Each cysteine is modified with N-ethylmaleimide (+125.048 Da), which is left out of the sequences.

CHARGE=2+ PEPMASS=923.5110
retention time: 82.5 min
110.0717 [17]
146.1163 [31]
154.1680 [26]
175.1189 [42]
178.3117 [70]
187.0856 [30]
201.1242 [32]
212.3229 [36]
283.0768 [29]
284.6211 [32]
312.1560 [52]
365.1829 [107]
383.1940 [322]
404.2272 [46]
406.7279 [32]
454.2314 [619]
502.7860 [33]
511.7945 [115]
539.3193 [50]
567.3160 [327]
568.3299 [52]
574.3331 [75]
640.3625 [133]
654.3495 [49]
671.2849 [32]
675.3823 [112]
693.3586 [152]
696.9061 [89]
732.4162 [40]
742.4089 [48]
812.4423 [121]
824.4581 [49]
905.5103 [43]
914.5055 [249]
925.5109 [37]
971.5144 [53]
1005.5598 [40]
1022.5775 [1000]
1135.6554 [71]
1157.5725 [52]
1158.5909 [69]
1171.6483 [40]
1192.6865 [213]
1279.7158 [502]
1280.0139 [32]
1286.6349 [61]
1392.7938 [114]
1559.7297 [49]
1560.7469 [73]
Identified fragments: 175.1189 is y1; 404.2272 is y3; 574.3331 is y5; 675.3823 is y6; 812.4423 is y7; 1022.5775 is y9; 511.7945 is y9²⁺; 1135.6554 is y10; 568.3299 is y10²⁺; 1192.6865 is y11; 1279.7158 is y12; 640.3625 is y12²⁺; 1392.7938 is y13; 696.9061 is y13²⁺; 732.4162 is y14²⁺; 312.1560 is b3; 383.1940 is b4; 454.2314 is b5; 567.3160 is b6; 654.3495 is b7; 824.4581 is b9; 1171.6483 is b12; 1005.5598 is y9-NH3; 502.7860 is y9-H2O²⁺; 365.1829 is b4-H2O; 693.3586 is b8-H2O; 539.3193 is a6; 914.5055 is prec-H2O²⁺; 201.1242 is internal-LS; 110.0717 is immonium H
Top hit: [Gln->pyro-Glu]-QLSAAISGLPLHTGLQTR, firm
Theoretical neutral mass: 1845.0108 Da
Error: -1.8 ppm
Backbone bonds with an ion: 12 of 17
Neutral mass: 1845.007 Da

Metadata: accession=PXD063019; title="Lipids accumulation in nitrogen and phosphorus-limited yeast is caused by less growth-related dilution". Species listed for the study: Yarrowia lipolytica and Rhodotorula toruloides. Recorded for this sample: strain: IFO0880; material: cells; method: label-free data-dependent acquisition, Orbitrap Fusion Lumos. For digestion, trypsin was used. For these spectra the fragmentation method was HCD.